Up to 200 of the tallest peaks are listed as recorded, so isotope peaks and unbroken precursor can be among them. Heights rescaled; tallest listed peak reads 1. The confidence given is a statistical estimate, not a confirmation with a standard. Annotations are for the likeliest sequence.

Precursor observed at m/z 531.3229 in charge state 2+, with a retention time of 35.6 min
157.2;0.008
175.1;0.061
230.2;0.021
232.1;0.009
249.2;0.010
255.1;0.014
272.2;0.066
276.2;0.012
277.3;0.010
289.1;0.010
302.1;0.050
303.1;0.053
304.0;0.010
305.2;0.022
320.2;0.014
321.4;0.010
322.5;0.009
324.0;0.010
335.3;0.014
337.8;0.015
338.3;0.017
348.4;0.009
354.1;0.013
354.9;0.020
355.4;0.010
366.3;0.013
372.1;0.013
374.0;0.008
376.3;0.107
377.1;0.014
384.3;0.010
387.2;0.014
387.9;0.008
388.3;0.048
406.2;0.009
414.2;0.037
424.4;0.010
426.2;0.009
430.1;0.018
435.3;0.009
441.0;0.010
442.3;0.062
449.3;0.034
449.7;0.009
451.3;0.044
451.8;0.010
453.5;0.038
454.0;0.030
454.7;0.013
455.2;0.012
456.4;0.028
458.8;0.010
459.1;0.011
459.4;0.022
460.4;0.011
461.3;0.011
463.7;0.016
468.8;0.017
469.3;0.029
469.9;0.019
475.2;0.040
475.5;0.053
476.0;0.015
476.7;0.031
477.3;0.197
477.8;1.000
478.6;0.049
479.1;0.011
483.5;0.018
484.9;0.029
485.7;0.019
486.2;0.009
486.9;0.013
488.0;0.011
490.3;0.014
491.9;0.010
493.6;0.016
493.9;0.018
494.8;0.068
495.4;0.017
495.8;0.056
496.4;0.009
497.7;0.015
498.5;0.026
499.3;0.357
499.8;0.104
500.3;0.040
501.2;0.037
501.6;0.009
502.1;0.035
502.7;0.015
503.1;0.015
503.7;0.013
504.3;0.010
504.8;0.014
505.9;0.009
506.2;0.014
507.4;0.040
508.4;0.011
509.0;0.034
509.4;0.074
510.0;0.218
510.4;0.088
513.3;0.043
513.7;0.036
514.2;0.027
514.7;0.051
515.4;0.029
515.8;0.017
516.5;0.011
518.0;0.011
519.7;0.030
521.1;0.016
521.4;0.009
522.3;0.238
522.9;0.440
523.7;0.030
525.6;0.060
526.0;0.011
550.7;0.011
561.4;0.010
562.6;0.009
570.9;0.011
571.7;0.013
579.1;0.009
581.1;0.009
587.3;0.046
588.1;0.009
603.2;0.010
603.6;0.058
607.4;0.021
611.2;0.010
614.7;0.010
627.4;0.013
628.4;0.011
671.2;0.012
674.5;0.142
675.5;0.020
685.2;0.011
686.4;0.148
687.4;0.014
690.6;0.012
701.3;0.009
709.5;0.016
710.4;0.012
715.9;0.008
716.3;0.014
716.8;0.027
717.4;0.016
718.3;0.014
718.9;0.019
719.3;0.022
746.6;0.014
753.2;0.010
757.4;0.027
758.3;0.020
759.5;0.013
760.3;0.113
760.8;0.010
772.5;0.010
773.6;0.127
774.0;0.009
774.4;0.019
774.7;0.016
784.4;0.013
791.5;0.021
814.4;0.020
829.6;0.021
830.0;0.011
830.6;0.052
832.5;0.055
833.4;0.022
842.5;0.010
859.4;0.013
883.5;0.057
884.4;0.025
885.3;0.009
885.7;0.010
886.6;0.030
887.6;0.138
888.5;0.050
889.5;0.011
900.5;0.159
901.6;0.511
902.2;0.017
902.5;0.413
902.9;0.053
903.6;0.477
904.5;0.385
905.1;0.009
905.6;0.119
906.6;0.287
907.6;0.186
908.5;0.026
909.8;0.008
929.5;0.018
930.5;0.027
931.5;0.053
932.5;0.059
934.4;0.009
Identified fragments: y1 = 175.1 | y2-17 = 272.2 | b1 = 376.3 | b1 M+1 = 377.1 | y3 = 388.3 | precursor-18(2+) = 522.3 | y5 = 587.3 | b4 = 674.5 | b4 M+1 = 675.5 | y6 = 686.4 | y6 M+1 = 687.4 | b5 = 773.6 | b6 = 887.6 | b6 M+1 = 888.5
Call: [TMTpro]-AVQAVNR
Probability correct: 0.98
Molecular formula: C39[13C]7H81N13[15N]2O13 | Theoretical neutral mass: 1060.6314 Da | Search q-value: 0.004 | Source protein: Cytoplasmic 60S subunit biogenesis factor ZNF622 (ZNF622, Q969S3) | Residues: 98-104 | Order not shown by the fragments: Q3-A4

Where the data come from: The sample was taken from Homo sapiens. Recorded for this sample: material: cultured cells; extract: OOPS interface (RNA-bound proteins); mixed conditions: mesothelioma patient-derived cell lines 7T, 8T, 13T and healthy primary control cells. Digested with trypsin. Acquired on Orbitrap Fusion Lumos with CID. Low-resolution MS/MS; allow 0.5 m/z on fragment masses.